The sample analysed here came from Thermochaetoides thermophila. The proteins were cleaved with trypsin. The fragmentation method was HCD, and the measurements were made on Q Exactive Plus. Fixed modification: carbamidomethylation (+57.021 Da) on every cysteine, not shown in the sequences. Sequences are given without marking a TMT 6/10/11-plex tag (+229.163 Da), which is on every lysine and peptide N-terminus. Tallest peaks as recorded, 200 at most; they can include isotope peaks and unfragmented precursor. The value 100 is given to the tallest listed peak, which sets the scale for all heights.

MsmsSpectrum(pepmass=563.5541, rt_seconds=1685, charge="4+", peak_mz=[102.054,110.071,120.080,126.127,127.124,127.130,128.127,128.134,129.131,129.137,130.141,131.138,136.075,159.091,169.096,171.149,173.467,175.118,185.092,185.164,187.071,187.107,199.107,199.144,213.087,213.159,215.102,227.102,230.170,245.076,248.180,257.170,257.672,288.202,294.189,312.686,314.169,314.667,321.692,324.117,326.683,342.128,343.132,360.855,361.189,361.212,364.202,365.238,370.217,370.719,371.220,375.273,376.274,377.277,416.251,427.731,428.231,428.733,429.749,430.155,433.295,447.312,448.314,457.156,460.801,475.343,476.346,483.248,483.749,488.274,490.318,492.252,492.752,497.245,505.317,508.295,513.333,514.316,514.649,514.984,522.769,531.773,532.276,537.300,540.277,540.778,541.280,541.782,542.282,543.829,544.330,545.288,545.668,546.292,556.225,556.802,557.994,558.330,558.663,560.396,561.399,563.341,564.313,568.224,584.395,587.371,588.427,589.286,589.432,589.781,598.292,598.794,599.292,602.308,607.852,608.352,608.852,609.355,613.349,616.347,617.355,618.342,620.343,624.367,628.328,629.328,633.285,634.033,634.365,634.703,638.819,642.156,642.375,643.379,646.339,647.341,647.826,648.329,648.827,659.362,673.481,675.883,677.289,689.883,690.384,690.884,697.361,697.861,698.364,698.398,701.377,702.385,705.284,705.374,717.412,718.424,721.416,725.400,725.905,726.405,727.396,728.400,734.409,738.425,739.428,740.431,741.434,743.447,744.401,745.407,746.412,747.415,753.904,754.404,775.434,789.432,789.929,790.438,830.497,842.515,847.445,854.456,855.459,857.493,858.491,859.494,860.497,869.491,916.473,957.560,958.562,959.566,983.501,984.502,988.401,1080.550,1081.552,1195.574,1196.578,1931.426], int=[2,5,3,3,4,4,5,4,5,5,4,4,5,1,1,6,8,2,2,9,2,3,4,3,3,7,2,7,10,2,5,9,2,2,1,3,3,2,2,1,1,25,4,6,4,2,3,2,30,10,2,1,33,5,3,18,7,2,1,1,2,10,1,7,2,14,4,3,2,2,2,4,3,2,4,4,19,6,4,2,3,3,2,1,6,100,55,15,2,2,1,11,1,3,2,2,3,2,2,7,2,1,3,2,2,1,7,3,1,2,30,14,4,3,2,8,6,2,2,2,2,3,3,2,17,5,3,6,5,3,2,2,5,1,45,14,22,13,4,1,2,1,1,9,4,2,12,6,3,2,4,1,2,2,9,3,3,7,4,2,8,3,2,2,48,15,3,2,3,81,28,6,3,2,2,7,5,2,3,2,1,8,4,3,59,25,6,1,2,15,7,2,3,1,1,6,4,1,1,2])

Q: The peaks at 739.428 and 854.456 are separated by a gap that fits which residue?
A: They sit 115.028 apart, and that matches aspartate (D) (residue mass 115.027).

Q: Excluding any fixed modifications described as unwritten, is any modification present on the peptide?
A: No, none.

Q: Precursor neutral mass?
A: 2250.187 Da [(m/z − 1.00728) × 4].

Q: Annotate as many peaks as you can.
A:
376.274 y1+ +K
513.333 y2+ +H
257.170 y2++
642.375 y3+ +E
321.692 y3++
739.428 y4+ +P
370.217 y4++
854.456 y5+ +D
427.731 y5++
983.501 y6+ +E
492.252 y6++
1080.550 y7+ +P
540.778 y7++
360.855 y7+++
1195.574 y8+ +D
598.292 y8++
647.826 y9++ +V
697.361 y10++ +V
753.904 y11++ +L
416.251 b1+ +W
545.288 b2+ +E
646.339 b3+ +T
745.407 b4+ +V
858.491 b5+ +L
957.560 b6+ +V
624.367 y3-H2O+
312.686 y3-H2O++
721.416 y4-H2O+
361.212 y4-H2O++
483.248 y6-H2O++
531.773 y7-H2O++
589.286 y8-H2O++
638.819 y9-H2O++
628.328 b3-H2O+
727.396 b4-H2O+
618.342 a3+
717.412 a4+
830.497 a5+
171.149 internal-VV-CO
185.092 internal-DP-CO
185.164 internal-VL-CO
187.107 internal-VD-CO
199.107 internal-PE-CO
199.144 internal-VV
213.087 internal-DP
213.159 internal-VL
215.102 internal-VD
227.102 internal-PE
245.076 internal-ED
314.169 internal-VVD
324.117 internal-DPE-H2O
342.128 internal-DPE
457.156 internal-DPED
568.224 internal-PEDPE
705.284 internal-PEDPEH
102.054 imm. E
110.071 imm. H
159.091 imm. W
230.170 intact tag
126.127 tag reporter
127.124 tag reporter
127.130 tag reporter
128.127 tag reporter
128.134 tag reporter
129.131 tag reporter
129.137 tag reporter
130.141 tag reporter
131.138 tag reporter
257.672 y2++ iso1
343.132 internal-DPE iso1
361.189 y7+++ iso1
370.719 y4++ iso1
371.220 y4++ iso2
377.277 y1+ iso1
428.231 y5++ iso1
428.733 y5++ iso2
483.749 y6-H2O++ iso1
492.752 y6++ iso1
532.276 y7-H2O++ iso1
541.280 y7++ iso1
541.782 y7++ iso2
542.282 y7++ iso3
546.292 b2+ iso1
598.794 y8++ iso1
599.292 y8++ iso2
629.328 b3-H2O+ iso1
643.379 y3+ iso1
647.341 b3+ iso1
648.329 y9++ iso1
648.827 y9++ iso2
697.861 y10++ iso1
698.364 y10++ iso2
728.400 b4-H2O+ iso1
740.431 y4+ iso1
741.434 y4+ iso2
746.412 b4+ iso1
747.415 b4+ iso2
754.404 y11++ iso1
855.459 y5+ iso1
859.494 b5+ iso1
860.497 b5+ iso2
958.562 b6+ iso1
959.566 b6+ iso2
984.502 y6+ iso1
1081.552 y7+ iso1
1196.578 y8+ iso1

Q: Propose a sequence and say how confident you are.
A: WETVLVVDPEDPEHK (confidence 99%)

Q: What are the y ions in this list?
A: y1, y2, y3, y4, y5, y6, y7, y8, y9, y10 and y11.